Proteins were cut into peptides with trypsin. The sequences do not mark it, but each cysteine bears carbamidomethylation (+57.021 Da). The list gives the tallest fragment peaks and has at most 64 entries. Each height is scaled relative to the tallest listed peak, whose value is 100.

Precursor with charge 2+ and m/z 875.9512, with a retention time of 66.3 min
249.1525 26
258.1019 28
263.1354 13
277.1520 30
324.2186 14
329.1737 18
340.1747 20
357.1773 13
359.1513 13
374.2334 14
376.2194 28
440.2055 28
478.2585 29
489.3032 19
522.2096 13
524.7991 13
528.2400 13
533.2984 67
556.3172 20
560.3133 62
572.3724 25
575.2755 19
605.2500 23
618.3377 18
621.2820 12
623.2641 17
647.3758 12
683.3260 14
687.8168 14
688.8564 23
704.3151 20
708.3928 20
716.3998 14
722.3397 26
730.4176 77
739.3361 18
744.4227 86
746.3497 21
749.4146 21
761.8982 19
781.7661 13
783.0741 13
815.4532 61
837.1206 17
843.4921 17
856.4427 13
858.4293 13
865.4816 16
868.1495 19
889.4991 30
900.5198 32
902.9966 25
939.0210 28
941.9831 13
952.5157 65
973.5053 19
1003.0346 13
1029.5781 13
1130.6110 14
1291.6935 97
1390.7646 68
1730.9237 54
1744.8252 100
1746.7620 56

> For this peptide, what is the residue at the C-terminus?
The residue is lysine (K).

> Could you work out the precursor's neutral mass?
The neutral mass is 1749.888 Da, from (m/z − 1.00728) × 2.

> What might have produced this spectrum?
VEGATYTEGLGIWNIK
Est. probability: 99%

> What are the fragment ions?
[(357.1773, "b4"), (359.1513, "internal EGAT"), (374.2334, "y3"), (440.2055, "b5-H2O"), (560.3133, "y4"), (621.2820, "b6"), (688.8564, "y12-H2O(2+)"), (704.3151, "b7-H2O"), (722.3397, "b7"), (730.4176, "y6"), (761.8982, "y14(2+)"), (843.4921, "y7"), (900.5198, "y8"), (1029.5781, "y9"), (1130.6110, "y10")]

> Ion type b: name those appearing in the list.
b4, b6 and b7.

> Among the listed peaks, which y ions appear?
y3, y4, y6, y7, y8, y9, y10 and y14.

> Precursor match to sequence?
-3.4 ppm, based on a calculated m/z of 875.9542.